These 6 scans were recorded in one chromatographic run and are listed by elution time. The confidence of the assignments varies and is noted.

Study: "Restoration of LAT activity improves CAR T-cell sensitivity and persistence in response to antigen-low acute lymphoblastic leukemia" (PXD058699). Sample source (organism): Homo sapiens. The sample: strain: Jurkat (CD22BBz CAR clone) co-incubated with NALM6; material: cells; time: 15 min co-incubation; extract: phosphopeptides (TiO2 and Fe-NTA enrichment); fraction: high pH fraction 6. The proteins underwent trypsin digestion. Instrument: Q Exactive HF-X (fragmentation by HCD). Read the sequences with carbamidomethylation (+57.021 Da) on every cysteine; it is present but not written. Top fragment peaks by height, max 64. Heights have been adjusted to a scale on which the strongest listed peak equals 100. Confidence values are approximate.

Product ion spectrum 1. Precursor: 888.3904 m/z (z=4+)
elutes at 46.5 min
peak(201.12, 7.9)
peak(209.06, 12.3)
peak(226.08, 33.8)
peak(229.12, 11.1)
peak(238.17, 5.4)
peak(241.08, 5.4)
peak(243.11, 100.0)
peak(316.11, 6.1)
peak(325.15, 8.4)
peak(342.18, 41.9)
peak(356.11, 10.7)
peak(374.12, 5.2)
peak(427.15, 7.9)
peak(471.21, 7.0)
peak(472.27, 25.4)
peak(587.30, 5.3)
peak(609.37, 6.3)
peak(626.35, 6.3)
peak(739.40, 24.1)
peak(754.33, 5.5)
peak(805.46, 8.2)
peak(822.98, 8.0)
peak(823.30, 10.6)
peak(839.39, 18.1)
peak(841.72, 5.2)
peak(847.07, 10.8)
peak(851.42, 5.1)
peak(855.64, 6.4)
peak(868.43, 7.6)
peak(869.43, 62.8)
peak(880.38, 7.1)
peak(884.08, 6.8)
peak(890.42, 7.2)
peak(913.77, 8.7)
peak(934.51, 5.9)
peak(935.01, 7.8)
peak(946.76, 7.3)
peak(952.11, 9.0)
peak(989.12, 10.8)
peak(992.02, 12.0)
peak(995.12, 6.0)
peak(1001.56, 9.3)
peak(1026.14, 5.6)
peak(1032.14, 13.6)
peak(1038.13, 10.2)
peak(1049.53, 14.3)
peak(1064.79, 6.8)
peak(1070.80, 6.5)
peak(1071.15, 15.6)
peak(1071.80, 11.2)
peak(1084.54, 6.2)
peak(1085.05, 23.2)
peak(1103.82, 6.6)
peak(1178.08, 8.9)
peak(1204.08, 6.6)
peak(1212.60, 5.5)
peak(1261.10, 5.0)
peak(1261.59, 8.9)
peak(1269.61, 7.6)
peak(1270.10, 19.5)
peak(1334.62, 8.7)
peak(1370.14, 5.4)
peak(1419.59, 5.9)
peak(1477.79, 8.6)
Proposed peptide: NQVEEDAEDS(ph)GEADDEEK(+4)PEIHK(+4)PGQNSFSK(+4) 0.90
Protein's organism: Homo sapiens; Residues the ladder does not order: N1-Q2, E5-D9, S10-E12, A13-K23, P24-N27, S28-F29, S30-K31
What each peak is: 238.17 is y2; 472.27 is y4; 868.43 is y8; 1084.54 is y19^2; 1261.10 is y22^2; 243.11 is b2; 342.18 is b3; 471.21 is b4; 851.42 is y8-NH3; 1269.61 is y23-H3PO4^2; 226.08 is b2-NH3; 325.15 is b3-NH3; 316.11 is internal EDA; 356.11 is internal EED-H2O; 374.12 is internal EED; 609.37 is internal PEIHK(+4); 1261.59 is y22^2 M+1; 1270.10 is y23-H3PO4^2 M+1

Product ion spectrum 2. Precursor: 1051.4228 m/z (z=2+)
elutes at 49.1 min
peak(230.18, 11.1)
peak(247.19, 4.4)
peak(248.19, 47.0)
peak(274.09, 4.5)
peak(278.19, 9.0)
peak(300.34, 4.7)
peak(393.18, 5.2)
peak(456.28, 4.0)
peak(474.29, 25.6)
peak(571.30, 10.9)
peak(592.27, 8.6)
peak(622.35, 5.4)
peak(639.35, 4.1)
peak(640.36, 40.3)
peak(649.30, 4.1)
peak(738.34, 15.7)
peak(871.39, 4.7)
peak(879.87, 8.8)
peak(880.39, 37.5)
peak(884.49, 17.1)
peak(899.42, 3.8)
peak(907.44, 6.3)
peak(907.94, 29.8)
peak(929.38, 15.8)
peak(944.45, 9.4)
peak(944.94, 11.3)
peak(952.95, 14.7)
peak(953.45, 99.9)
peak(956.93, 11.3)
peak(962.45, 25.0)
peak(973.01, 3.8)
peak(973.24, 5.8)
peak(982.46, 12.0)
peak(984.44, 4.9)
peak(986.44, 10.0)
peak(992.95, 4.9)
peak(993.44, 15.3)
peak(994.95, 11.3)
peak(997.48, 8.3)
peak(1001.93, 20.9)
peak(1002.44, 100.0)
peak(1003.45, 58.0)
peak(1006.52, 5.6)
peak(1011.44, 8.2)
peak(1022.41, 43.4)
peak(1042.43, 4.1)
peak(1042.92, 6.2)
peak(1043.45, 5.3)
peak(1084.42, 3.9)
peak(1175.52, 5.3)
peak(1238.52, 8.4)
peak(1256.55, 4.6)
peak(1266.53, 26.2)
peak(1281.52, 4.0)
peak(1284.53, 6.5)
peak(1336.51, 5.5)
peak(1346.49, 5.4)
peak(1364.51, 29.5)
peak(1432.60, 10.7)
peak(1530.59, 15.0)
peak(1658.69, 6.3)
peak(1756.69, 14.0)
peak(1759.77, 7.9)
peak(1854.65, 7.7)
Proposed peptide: R(+6)ENGEGGSCS(ph)PFPS(ph)PEPK(+4) 0.80; alternatively R(+6)ENGEGGS(ph)CSPFPS(ph)PEPK(+4) 0.10
The fragments leave the site open.
Protein's organism: Homo sapiens
What each peak is (top candidate): 248.19 is y2; 474.29 is y4; 738.34 is y6; 982.46 is y8; 592.27 is b5; 649.30 is b6; 1364.51 is b12; 1854.65 is b16; 230.18 is y2-H2O; 456.28 is y4-H2O; 640.36 is y6-H3PO4; 884.49 is y8-H3PO4; 1022.41 is b10-H3PO4; 1266.53 is b12-H3PO4; 1346.49 is b12-H2O; 1530.59 is b14-H3PO4; 1756.69 is b16-H3PO4; 1336.51 is a12; 1002.44 is precursor-H3PO4^2

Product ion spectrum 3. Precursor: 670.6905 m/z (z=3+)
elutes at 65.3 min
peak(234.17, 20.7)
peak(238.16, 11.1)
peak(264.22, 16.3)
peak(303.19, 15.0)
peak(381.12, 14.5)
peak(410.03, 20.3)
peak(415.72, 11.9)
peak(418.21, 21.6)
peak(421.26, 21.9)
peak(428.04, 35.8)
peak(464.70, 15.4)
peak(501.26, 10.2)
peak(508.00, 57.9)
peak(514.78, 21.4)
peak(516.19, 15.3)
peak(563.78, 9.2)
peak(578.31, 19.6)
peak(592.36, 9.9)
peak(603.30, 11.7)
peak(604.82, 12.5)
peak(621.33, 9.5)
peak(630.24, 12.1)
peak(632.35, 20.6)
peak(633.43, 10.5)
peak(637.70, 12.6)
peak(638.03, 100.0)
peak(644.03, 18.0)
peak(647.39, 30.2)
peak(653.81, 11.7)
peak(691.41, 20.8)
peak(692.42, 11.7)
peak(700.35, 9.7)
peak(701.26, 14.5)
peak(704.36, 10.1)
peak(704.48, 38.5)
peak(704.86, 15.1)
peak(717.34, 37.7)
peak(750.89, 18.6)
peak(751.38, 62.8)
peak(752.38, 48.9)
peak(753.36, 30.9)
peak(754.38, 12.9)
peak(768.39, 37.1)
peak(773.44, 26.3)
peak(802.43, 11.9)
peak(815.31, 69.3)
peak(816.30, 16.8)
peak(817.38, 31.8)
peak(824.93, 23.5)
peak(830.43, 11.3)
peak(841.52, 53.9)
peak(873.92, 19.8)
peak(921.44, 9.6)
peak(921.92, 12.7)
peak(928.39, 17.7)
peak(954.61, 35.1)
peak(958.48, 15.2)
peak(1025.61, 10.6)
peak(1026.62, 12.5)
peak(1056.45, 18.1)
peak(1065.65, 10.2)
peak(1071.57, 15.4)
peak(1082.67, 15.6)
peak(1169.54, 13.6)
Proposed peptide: R(+6)AS(ph)DGGANIQLHAQQLLK(+4) 0.99
Protein's organism: Homo sapiens; Residues the ladder does not order: R1-A2, S3-D4, L17-K18
What each peak is: 264.22 is y2; 633.43 is y5; 841.52 is y7; 421.26 is y7^2; 954.61 is y8; 1082.67 is y9; 234.17 is b2; 516.19 is b4; 630.24 is b6; 701.26 is b7; 815.31 is b8; 928.39 is b9; 464.70 is b9^2; 1056.45 is b10; 1169.54 is b11; 653.81 is b12^2; 753.36 is b14^2; 817.38 is b15^2; 873.92 is b16^2; 1065.65 is y9-NH3; 303.19 is b3-H3PO4; 418.21 is b4-H3PO4; 603.30 is b7-H3PO4; 717.34 is b8-H3PO4; 830.43 is b9-H3PO4; 415.72 is b9-H3PO4^2; 958.48 is b10-H3PO4; 1071.57 is b11-H3PO4; 604.82 is b12-H3PO4^2; 704.36 is b14-H3PO4^2; 768.39 is b15-H3PO4^2; 824.93 is b16-H3PO4^2; 638.03 is precursor-H3PO4^3; 704.86 is b14-H3PO4^2 M+1

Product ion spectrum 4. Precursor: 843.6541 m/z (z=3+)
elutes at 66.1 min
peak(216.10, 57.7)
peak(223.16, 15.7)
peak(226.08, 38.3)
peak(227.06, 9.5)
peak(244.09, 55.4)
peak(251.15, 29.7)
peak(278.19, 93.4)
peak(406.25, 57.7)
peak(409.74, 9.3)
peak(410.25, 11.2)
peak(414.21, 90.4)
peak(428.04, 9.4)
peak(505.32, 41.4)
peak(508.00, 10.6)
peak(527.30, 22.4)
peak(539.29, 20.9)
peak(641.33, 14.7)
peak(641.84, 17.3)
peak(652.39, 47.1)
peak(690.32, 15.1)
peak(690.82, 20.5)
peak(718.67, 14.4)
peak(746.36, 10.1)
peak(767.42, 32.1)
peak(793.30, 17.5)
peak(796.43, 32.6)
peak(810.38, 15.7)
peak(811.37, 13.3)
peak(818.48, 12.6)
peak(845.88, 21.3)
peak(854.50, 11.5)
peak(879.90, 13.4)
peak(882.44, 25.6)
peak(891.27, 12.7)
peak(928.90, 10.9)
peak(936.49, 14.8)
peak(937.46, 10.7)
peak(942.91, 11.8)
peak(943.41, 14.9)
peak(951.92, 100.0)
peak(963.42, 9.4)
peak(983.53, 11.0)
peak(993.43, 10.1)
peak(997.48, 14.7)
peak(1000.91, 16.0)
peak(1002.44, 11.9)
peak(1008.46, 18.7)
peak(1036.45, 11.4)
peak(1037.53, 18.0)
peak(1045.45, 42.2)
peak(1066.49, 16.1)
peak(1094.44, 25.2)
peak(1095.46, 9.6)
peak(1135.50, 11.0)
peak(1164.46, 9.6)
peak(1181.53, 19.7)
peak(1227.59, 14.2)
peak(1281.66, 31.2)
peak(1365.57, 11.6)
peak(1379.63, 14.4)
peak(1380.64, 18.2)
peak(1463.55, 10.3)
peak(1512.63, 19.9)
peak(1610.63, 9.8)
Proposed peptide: NESEDNK(+4)FS(ph)DDS(ph)DDDFVQPR(+6) 0.98
Protein's organism: Homo sapiens; Residues the ladder does not order: N1-E2, S3-D11, P19-R20
What each peak is: 278.19 is y2; 406.25 is y3; 505.32 is y4; 652.39 is y5; 767.42 is y6; 882.44 is y7; 997.48 is y8; 1164.46 is y9; 244.09 is b2; 1066.49 is y9-H3PO4; 1181.53 is y10-H3PO4; 1463.55 is y12-H3PO4; 1610.63 is y13-H3PO4; 928.90 is y15-H3PO4^2; 1094.44 is y18-H3PO4^2; 226.08 is b2-H2O; 227.06 is b2-NH3; 216.10 is a2

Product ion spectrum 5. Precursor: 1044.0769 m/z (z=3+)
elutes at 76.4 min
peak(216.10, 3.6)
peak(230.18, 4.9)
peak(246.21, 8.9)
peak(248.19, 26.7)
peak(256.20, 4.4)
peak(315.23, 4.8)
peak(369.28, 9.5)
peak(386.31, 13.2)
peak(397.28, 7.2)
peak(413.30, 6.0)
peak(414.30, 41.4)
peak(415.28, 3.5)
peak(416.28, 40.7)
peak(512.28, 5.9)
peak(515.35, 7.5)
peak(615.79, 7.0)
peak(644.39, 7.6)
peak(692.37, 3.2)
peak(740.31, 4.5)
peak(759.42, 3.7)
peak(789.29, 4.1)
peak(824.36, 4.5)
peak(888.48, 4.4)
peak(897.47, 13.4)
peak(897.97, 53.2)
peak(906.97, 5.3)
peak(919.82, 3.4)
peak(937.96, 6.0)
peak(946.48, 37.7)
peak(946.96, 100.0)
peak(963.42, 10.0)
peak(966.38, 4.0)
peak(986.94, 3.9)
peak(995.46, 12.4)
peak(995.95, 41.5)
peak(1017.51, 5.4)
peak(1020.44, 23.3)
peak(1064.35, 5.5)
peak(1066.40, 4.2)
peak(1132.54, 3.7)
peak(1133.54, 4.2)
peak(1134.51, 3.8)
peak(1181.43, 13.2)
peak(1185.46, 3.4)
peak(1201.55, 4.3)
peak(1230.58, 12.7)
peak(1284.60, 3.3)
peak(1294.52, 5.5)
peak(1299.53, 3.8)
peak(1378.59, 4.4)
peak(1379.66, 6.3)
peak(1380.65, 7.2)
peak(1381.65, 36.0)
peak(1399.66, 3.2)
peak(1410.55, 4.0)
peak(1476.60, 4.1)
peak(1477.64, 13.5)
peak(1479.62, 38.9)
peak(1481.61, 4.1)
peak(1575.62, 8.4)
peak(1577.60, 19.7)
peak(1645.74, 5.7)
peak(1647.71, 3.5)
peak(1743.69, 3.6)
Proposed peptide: GDS(ph)GVDTQNSEGNADEEDPLGPNCYYDK(+4) 0.30; alternatively GDSGVDT(ph)QNSEGNADEEDPLGPNCYYDK(+4) 0.15; alternatively GDSGVDTQNS(ph)EGNADEEDPLGPNCYYDK(+4) 0.10
The fragments leave the site open.
What each peak is (top candidate): 963.42 is y7; 1020.44 is y8; 1230.58 is y10; 615.79 is y10^2

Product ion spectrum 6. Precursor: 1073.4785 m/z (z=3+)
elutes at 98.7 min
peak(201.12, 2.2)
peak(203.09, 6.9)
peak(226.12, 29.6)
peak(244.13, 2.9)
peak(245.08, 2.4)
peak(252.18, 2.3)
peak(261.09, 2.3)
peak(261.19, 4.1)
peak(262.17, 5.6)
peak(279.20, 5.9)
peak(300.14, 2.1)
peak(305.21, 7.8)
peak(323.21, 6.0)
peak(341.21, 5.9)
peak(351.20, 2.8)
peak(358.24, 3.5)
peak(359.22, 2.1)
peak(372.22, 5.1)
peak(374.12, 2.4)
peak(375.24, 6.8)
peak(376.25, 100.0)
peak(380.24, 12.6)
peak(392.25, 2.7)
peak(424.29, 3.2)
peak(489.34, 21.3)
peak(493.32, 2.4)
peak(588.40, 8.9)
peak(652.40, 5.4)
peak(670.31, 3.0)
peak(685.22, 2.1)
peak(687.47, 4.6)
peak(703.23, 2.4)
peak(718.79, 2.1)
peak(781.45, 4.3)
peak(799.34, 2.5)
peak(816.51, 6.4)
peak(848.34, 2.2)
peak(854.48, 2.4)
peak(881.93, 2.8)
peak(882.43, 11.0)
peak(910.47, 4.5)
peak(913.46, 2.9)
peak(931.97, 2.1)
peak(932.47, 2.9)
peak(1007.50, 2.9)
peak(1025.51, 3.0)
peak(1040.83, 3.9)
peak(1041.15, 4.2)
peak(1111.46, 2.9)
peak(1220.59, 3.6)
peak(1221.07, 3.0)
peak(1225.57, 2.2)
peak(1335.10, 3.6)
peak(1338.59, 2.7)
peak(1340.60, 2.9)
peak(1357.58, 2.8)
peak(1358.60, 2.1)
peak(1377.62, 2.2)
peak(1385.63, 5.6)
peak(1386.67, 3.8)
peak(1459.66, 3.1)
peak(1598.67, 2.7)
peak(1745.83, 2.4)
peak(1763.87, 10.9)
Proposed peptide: AS(ph)PITNDGEDEFVPSDGLDK(+4)DEYTFSPGK(+4) 0.90
Protein's organism: Homo sapiens; Residues the ladder does not order: A1-I4, N6-F12, P14-D21, E22-F25, P27-K29
What each peak is: 305.21 is y3; 392.25 is y4; 932.47 is y8; 1763.87 is y16; 882.43 is y16^2; 931.97 is y17^2; 1335.10 is y24^2; 1385.63 is y25^2; 351.20 is b4-H3PO4; 1111.46 is b11-H3PO4; 1357.58 is b13-H3PO4; 1040.83 is precursor-H3PO4^3